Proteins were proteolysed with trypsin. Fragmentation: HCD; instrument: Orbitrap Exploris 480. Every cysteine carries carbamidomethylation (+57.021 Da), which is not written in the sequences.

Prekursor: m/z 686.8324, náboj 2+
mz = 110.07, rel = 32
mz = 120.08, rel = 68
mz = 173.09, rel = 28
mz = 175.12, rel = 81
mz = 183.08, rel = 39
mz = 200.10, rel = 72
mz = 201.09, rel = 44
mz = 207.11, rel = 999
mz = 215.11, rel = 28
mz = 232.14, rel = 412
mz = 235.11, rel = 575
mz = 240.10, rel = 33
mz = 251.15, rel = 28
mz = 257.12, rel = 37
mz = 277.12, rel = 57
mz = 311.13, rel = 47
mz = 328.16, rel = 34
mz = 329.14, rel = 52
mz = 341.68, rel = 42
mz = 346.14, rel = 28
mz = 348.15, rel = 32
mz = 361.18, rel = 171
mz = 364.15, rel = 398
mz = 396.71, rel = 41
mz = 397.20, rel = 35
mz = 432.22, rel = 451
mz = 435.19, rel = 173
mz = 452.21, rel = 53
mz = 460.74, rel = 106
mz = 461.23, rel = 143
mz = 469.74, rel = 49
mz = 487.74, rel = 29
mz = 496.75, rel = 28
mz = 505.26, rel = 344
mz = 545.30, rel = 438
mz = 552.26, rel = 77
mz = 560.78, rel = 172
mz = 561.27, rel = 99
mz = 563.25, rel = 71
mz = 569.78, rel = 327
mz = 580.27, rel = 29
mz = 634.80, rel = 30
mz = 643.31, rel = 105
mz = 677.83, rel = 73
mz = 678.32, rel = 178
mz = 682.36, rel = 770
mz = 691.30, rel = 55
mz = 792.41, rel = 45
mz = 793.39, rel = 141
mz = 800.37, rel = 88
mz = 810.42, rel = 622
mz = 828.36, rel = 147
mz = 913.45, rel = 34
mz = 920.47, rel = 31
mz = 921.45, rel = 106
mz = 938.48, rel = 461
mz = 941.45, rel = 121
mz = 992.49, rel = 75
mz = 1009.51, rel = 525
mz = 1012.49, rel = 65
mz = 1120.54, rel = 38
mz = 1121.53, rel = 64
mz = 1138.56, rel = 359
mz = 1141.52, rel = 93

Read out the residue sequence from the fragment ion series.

The neutral mass of the precursor (m/z 686.8324, 2+) is 1371.650 Da.

y ions in order from the C-terminus, measured from water plus a proton (19.018):
y1 175.12: +156.10 = R
y2 232.14: +57.02 = G
y3 361.18: +129.04 = E
y4 432.22: +71.04 = A
y5 545.30: +113.08 = L/I
y6 682.36: +137.06 = H
y7 810.42: +128.06 = Q
y8 938.48: +128.06 = Q
y9 1009.51: +71.03 = A
y10 1138.56: +129.05 = E
Delta mass, final y ion to intact peptide (MH+): 234.10 = possibly A + Y, or F + S, or H + P

b series, N-terminal residue first, counted from a proton (1.007):
b2 235.11: +234.10 = possibly A + Y, or F + S, or H + P
b3 364.15: +129.04 = E
b4 435.19: +71.04 = A
b5 563.25: +128.06 = Q
b6 691.30: +128.05 = Q
b7 828.36: +137.06 = H
b8 941.45: +113.09 = L/I
b9 1012.49: +71.04 = A
b10 1141.52: +129.03 = E
Remaining mass between the last b ion and MH+ - H2O: 213.13 = possibly G + R, or N + V

Combined: [gap 234.10]EAQQHLAEGR. These steps give only the mass of each gap. Read L as L or I.

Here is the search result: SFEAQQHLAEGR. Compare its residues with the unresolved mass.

SF accounts for the 234.10 gap (calc. 234.100).
Total: 1371.653 Da calculated, 1371.650 Da from the precursor.

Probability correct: 0.99
Interpreted peaks:
| m/z | ion |
|---|---|
| 110.07 | imm(H) |
| 120.08 | imm(F) |
| 173.09 | EA-CO internal |
| 175.12 | y1 |
| 183.08 | EA-H2O internal |
| 200.10 | AQ internal |
| 201.09 | EA internal |
| 207.11 | a2 |
| 215.11 | y2-NH3 |
| 232.14 | y2 |
| 235.11 | b2 |
| 251.15 | HL internal |
| 257.12 | QQ internal |
| 277.12 | FE internal |
| 311.13 | EAQ-H2O internal |
| 328.16 | AQQ internal |
| 329.14 | EAQ internal |
| 341.68 | y6++ |
| 346.14 | b3-H2O |
| 348.15 | FEA internal |
| 361.18 | y3 |
| 364.15 | b3 |
| 396.71 | y7-H2O++ |
| 397.20 | y7-NH3++ |
| 432.22 | y4 |
| 435.19 | b4 |
| 460.74 | y8-H2O++ |
| 461.23 | y8-NH3++ |
| 469.74 | y8++ |
| 496.75 | y9-NH3++ |
| 505.26 | y9++ |
| 545.30 | y5 |
| 560.78 | y10-H2O++ |
| 561.27 | y10-NH3++ |
| 563.25 | b5 |
| 569.78 | y10++ |
| 634.80 | y11-NH3++ |
| 643.31 | y11++ |
| 677.83 | precursor-H2O++ |
| 678.32 | precursor-NH3++ |
| 682.36 | y6 |
| 691.30 | b6 |
| 792.41 | y7-H2O |
| 793.39 | y7-NH3 |
| 800.37 | a7 |
| 810.42 | y7 |
| 828.36 | b7 |
| 913.45 | a8 |
| 920.47 | y8-H2O |
| 921.45 | y8-NH3 |
| 938.48 | y8 |
| 941.45 | b8 |
| 992.49 | y9-NH3 |
| 1009.51 | y9 |
| 1012.49 | b9 |
| 1120.54 | y10-H2O |
| 1121.53 | y10-NH3 |
| 1138.56 | y10 |
| 1141.52 | b10 |